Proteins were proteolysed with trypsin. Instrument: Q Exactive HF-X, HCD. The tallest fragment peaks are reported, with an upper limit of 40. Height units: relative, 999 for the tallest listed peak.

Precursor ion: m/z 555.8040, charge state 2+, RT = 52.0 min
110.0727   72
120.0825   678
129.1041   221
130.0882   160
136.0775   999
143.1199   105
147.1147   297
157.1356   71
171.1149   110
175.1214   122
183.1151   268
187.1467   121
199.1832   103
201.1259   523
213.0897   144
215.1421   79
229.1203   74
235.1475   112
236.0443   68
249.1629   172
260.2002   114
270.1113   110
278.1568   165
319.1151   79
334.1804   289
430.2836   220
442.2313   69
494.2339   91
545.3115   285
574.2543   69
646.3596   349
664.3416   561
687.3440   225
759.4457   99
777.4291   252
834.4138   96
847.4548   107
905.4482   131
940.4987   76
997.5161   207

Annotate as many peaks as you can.
136.0775 = immonium Y; 664.3416 = y(6); 147.1147 = y(1); 334.1804 = b(3); 777.4291 = y(7); 129.1041 = y(1)-H2O; 997.5161 = y(9); 278.1568 = y(2); 130.0882 = y(1)-NH3; 187.1467 = internal LT-CO; 171.1149 = b(2); 143.1199 = a(2); 494.2339 = y(4); 215.1421 = internal LT; 940.4987 = y(8)

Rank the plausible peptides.
LGYIGLTDMK 99%

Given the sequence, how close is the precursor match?
Theoretical m/z 555.7968; mass error +12.9 ppm.